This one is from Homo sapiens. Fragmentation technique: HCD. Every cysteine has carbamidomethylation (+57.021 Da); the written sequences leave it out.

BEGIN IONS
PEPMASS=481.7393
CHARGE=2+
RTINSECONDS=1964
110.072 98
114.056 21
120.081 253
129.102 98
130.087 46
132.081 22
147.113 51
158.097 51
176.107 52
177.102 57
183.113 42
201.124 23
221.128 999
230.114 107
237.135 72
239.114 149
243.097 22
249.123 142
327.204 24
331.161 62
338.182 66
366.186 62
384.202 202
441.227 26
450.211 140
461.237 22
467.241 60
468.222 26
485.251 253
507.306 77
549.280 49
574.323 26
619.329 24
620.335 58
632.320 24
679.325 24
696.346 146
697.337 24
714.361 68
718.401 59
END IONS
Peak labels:
y2: 230.114
y3: 331.161
y4: 468.222
y6: 714.361
b2: 249.123
b5: 632.320
y4-18: 450.211
y5-18: 549.280
y6-18: 696.346
y6-17: 697.337
a2: 221.128
int VH: 237.135
int HT: 239.114
int VHT: 338.182
int FVH: 384.202
int FVHT: 485.251
immonium H: 110.072
immonium F: 120.081
Candidate: TFFVHTPN
Posterior probability: 0.95
PTMs: none
Theoretical neutral mass: 961.4658 Da
Share of listed intensity explained: 75%
Protein match: 3-phosphoinositide-dependent protein kinase 1 (PDPK1, O15530)
Residues: 513-520
Measured neutral mass: 961.464 Da